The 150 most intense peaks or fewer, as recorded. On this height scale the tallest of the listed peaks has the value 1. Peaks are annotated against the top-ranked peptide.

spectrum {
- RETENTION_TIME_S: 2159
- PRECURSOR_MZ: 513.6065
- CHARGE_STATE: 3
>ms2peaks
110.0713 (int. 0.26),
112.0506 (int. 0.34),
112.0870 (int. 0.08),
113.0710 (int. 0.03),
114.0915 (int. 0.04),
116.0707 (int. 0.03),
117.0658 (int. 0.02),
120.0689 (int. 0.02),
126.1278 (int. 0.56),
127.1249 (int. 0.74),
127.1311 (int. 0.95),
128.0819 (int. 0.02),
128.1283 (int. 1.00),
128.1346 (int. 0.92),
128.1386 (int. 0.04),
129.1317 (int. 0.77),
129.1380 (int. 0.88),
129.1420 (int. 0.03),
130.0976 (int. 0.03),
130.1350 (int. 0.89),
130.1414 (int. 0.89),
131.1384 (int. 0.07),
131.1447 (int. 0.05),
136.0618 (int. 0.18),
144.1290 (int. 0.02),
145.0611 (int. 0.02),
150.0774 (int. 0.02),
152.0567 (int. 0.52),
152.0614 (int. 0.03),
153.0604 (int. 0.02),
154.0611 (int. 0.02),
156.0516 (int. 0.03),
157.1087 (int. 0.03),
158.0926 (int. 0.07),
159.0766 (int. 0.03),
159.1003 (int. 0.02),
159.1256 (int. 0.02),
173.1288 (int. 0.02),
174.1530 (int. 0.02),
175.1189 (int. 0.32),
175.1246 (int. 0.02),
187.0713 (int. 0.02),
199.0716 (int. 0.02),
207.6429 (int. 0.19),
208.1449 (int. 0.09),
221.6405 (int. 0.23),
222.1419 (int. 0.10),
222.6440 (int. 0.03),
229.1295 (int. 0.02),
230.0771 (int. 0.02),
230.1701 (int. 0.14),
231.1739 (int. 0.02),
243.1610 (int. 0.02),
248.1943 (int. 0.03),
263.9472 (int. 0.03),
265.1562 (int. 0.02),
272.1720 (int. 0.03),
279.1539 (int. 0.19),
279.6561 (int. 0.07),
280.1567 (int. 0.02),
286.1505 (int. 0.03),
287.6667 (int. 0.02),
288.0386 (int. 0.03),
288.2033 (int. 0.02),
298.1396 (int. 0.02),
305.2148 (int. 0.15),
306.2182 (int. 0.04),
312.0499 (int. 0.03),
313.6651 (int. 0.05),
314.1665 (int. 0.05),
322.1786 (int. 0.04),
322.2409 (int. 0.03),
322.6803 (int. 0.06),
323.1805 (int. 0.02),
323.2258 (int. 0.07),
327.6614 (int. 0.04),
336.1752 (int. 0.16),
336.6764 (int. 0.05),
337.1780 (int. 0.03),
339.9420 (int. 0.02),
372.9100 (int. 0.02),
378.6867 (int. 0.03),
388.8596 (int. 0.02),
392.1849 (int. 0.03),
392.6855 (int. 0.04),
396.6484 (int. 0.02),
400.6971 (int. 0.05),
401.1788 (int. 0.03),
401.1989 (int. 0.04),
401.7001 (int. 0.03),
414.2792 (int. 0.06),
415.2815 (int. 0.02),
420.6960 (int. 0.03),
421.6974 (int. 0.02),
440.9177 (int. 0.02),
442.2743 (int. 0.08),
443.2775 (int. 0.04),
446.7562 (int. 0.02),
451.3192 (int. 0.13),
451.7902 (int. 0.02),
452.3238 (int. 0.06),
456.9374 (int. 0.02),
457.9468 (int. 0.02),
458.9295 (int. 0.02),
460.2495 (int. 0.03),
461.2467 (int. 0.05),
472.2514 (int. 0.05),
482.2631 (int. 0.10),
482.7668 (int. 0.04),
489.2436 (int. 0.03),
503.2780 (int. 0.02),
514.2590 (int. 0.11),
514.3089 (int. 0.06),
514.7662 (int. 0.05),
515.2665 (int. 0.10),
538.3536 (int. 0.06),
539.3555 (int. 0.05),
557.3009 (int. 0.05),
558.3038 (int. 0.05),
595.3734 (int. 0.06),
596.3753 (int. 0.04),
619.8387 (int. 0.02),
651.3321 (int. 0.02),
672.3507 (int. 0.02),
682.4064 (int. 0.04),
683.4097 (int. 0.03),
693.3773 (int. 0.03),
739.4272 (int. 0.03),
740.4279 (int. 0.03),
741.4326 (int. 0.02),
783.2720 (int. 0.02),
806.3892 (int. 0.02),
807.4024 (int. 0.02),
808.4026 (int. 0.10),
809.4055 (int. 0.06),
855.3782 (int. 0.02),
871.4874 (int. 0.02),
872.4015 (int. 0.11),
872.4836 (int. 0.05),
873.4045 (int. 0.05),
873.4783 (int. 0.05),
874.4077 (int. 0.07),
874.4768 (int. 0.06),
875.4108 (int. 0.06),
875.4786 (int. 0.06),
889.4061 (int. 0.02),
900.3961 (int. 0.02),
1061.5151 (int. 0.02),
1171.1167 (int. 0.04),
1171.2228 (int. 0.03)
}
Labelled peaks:
110.0713 immonium H
126.1278 tag reporter
127.1249 tag reporter
127.1311 tag reporter
128.1283 tag reporter
128.1346 tag reporter
128.1386 tag reporter
129.1317 tag reporter
129.1380 tag reporter
129.1420 tag reporter
130.1350 tag reporter
130.1414 tag reporter
131.1384 tag reporter
131.1447 tag reporter
221.6405 b1²⁺
222.1419 b1²⁺+i
222.6440 b1²⁺+2i
279.1539 b2²⁺
279.6561 b2²⁺+i
280.1567 b2²⁺+2i
305.2148 intact tag
306.2182 intact tag+i
327.6614 b3-NH3²⁺
336.1752 b3²⁺
336.6764 b3²⁺+i
337.1780 b3²⁺+2i
392.1849 b4-NH3²⁺
400.6971 b4²⁺
401.1989 b4²⁺+i
401.7001 b4²⁺+2i
414.2792 a1
415.2815 a1+i
420.6960 b5-NH3²⁺
442.2743 b1
443.2775 b1+i
451.3192 y1
452.3238 y1+i
538.3536 y2
557.3009 b2
595.3734 y3
596.3753 y3+i
682.4064 y4
683.4097 y4+i
739.4272 y5
740.4279 y5+i
741.4326 y5+2i
Peptide call: [TMTpro]-HDNEGSGSK[TMTpro] - 99%
Molecular formula: C51[13C]14H105N15[15N]4O23; Mass error: -0.3 ppm; Matched intensity: 66%; Protein match: X-ray repair cross-complementing protein 6 (XRCC6, P12956); Protein positions: 545-553; Species: Homo sapiens; Stretches of unproven order: none

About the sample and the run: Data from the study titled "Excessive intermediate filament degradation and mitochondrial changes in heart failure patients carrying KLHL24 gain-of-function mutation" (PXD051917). This one is from Homo sapiens. Protease: trypsin. MS/MS on Orbitrap Exploris 480, fragmentation by HCD.